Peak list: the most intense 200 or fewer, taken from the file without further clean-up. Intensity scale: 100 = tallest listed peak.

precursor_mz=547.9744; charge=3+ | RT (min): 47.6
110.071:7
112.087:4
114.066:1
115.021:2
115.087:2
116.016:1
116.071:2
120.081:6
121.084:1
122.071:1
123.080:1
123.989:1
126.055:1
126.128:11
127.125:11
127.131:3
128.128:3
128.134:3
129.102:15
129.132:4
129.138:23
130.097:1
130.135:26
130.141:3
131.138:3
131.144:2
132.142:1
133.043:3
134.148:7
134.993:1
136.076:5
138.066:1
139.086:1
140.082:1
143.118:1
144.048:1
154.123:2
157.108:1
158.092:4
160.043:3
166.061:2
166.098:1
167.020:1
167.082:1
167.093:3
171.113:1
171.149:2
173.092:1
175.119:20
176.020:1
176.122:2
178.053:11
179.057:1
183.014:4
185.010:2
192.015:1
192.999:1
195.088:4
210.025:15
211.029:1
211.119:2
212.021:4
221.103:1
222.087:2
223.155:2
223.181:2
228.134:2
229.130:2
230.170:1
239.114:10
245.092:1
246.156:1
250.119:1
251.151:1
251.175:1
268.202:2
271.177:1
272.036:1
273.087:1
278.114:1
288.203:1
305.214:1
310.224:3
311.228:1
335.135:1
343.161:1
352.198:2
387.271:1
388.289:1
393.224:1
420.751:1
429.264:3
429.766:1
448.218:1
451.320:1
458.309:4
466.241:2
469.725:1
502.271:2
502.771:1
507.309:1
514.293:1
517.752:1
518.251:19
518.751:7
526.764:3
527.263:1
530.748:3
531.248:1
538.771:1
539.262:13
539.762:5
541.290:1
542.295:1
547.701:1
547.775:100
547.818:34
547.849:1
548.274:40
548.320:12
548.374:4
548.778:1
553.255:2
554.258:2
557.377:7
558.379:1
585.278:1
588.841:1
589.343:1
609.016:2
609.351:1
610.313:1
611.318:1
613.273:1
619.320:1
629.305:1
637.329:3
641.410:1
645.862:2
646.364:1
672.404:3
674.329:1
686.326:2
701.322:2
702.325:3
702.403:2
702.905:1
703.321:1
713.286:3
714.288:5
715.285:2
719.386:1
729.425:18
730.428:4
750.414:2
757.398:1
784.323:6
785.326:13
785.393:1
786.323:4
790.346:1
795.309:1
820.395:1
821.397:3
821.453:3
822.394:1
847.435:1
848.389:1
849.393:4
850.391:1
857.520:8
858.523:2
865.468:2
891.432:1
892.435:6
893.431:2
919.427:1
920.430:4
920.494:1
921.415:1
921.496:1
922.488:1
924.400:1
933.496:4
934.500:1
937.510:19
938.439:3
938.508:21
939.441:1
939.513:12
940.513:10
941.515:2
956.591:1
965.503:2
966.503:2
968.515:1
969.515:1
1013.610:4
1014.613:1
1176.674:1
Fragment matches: 175.119 -> y1 +R, 288.203 -> y2 +I, 387.271 -> y3 +V, 458.309 -> y4 +A, 557.377 -> y5 +V, 672.404 -> y6 +D, 729.425 -> y7 +G, 857.520 -> y8 +K, 429.264 -> y8++, 956.591 -> y9 +V, 1013.610 -> y10 +G, 507.309 -> y10++, 1176.674 -> y11 +Y, 588.841 -> y11++, 645.862 -> y12++ +N, 702.403 -> y13++ +I, 514.293 -> y14+++ +H, 239.114 -> b2 +TH, 352.198 -> b3 +I, 466.241 -> b4 +N, 629.305 -> b5 +Y, 686.326 -> b6 +G, 785.393 -> b7 +V, 157.108 -> y1-H2O, 158.092 -> y1-NH3, 271.177 -> y2-NH3, 420.751 -> y8-NH3++, 221.103 -> b2-H2O, 619.320 -> b12-H2O++, 211.119 -> a2, 757.398 -> a7, 821.453 -> parent++, 335.135 -> int(NYG), 343.161 -> int(GDVA), 448.218 -> int(INYG), 110.071 -> imm. H, 112.087 -> imm. R-NH3, 136.076 -> imm. Y, 176.122 -> y1 isotope, 429.766 -> y8++ isotope, 558.379 -> y5 isotope, 589.343 -> y11++ isotope, 646.364 -> y12++ isotope, 702.905 -> y13++ isotope, 730.428 -> y7 isotope, 858.523 -> y8 isotope, 1014.613 -> y10 isotope
Interpretation: THINYGVKGDVAVIR [firm, 99%]
Modifications: none; Precursor error: +0.9 ppm; Share of listed intensity explained: 18%; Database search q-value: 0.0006; From protein: Trifunctional enzyme subunit alpha, mitochondrial (Hadha, Q8BMS1); Species: Mus musculus; Measured neutral mass: 1640.901 Da; Order taken from the database: none

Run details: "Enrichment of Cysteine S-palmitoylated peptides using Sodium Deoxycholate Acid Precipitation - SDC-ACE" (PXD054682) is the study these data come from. Organisms in this study: Acyrthosiphon pisum and Mus musculus. Sample details: material: tissue membrane protein fraction (pooled TMT mix of six tissues); tmt channels: kidney, heart, brain, liver, brown adipose tissue, white adipose tissue (2 replicates each), tissue mixture; extract: SDC-ACE enriched de-palmitoylated peptides; method: TMTpro labelling, high pH RP fractionation, Orbitrap Exploris 480, HCD; fraction: high pH fraction 01. The peptides result from digestion with trypsin. Spectra were acquired by HCD fragmentation.